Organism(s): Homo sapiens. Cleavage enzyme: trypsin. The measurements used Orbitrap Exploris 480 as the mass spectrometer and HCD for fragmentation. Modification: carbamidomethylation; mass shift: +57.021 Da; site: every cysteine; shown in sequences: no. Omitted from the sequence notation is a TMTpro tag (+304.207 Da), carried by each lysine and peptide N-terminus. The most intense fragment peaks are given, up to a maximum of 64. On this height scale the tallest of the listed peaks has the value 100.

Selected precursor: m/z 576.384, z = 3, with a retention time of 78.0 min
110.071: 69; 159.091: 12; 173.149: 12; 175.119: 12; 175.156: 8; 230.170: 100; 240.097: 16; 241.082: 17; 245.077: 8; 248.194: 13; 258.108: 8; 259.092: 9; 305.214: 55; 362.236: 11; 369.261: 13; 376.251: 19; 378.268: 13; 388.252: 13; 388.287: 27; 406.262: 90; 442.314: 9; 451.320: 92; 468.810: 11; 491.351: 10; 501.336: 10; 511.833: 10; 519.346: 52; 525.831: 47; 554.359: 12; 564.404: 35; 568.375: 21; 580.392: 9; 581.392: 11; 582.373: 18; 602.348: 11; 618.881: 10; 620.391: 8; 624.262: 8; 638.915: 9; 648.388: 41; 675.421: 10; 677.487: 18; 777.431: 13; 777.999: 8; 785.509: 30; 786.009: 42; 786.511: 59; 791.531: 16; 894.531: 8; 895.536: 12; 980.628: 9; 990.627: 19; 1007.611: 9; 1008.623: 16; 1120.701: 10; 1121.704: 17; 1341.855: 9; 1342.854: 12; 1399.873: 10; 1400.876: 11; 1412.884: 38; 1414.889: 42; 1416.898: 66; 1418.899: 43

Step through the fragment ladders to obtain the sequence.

The precursor at m/z 576.384, charge 3+, has a neutral mass of 1726.130 Da.

y ions: C-terminus first, starting mass water plus a proton (19.018):
y1 451.320: +432.302 = K(+304.21)
y2 564.404: +113.084 = L/I
y3 677.487: +113.083 = L/I
y4 791.531: +114.044 = N
y6 990.627: +199.096 = tentatively A + Q, order unknown
Gap between the last y ion and the whole peptide (MH+): 736.51 = K(+304.21) with the terminal +304.21

From these steps alone: K<gap 199.096>NLLK. L = Leu or Ile.

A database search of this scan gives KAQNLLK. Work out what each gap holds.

- AQ: calculated 199.096, observed 199.096
The whole peptide comes to 1726.129 Da, against 1726.130 measured.

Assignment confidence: confident
Fragment annotation:
451.320  y1
564.404  y2
677.487  y3
791.531  y4
990.627  y6
369.261  b1^2
468.810  b3^2
525.831  b4^2
582.373  b5^2
638.915  b6^2
305.214  whole tag